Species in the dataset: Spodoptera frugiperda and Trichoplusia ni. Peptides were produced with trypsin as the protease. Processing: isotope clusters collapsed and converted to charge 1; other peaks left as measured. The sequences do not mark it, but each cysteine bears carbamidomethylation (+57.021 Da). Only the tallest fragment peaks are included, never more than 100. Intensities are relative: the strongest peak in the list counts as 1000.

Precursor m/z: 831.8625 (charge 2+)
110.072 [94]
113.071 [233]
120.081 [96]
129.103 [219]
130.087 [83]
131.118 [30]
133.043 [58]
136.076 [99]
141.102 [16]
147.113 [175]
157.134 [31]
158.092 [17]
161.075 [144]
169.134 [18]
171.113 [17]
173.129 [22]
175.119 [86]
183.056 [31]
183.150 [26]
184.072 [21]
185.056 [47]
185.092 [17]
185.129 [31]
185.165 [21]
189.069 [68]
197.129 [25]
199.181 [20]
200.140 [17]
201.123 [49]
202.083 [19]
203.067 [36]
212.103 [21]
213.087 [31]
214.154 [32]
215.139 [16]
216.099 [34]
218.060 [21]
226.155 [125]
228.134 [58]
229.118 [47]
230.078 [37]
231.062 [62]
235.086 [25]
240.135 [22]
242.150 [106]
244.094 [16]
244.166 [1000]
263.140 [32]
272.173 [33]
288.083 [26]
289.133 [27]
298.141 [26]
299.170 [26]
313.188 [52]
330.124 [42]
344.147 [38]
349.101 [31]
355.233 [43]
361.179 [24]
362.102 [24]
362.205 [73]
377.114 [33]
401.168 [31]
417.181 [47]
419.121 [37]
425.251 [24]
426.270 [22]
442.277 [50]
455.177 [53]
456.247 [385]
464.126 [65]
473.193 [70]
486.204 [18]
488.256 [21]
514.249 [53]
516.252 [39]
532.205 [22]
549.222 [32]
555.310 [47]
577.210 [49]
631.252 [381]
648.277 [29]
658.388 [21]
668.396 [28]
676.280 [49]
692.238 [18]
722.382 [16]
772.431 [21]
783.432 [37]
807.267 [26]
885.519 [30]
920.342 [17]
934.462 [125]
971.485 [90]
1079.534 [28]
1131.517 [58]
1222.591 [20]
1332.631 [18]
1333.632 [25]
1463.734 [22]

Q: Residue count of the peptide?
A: It contains 15 residues.

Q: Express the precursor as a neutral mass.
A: It comes to 1661.710 Da, via (m/z − 1.00728) × 2.

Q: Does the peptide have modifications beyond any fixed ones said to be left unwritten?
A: Yes, it carries deamidation on N3.

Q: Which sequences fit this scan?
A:
- GMN[Deamidated]DLCGMDLVPDPK [98%]

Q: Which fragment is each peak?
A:
147.113	y1
244.166	y2
456.247	y4
555.310	y5
668.396	y6
783.432	y7
971.485	y9
1131.517	y10
189.069	b2
419.121	b4
532.205	b5
692.238	b6
129.103	y1-H2O
130.087	y1-NH3
226.155	y2-H2O
161.075	a2
344.147	internal N[Deamidated]DL
349.101	internal CGM
362.102	internal MN[Deamidated]D
417.181	internal GMDL
464.126	internal CGMD
133.043	imm. C(cam)

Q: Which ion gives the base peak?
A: The ion y2 accounts for m/z 244.166: the last 2 residues (PK), charge 1+.